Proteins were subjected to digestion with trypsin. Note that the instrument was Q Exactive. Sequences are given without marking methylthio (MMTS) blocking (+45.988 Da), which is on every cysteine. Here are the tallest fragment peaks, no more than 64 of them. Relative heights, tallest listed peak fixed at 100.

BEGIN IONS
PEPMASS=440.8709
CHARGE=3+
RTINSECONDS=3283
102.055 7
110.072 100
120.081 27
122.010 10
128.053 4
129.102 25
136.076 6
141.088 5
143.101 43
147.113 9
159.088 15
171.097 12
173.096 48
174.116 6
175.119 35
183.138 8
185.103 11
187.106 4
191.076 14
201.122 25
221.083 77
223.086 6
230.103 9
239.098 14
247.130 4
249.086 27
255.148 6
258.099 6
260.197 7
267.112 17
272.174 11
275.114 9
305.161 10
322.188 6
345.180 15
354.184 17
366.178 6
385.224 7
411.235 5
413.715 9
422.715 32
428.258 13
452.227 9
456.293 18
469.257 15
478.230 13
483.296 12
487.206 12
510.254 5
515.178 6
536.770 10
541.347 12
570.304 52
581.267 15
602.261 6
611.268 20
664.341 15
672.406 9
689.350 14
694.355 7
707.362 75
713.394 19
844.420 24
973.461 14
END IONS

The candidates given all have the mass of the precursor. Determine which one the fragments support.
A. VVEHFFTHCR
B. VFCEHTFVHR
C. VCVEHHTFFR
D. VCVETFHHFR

Best fit: C

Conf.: 0.99
Fragment ions:
| m/z | ion |
|---|---|
| 175.119 | y1 +R |
| 322.188 | y2 +F |
| 469.257 | y3 +F |
| 570.304 | y4 +T |
| 707.362 | y5 +H |
| 354.184 | y5^2 |
| 844.420 | y6 +H |
| 422.715 | y6^2 |
| 973.461 | y7 +E |
| 536.770 | y8^2 +V |
| 611.268 | y9^2 +C |
| 305.161 | y2-17 |
| 452.227 | y3-17 |
| 689.350 | y5-18 |
| 345.180 | y5-18^2 |
| 478.230 | y7-18^2 |
| 602.261 | y9-18^2 |
| 366.178 | internal-VEH |
| 515.178 | internal-CVEH |
| 102.055 | immonium E |
| 110.072 | immonium H |
| 120.081 | immonium F |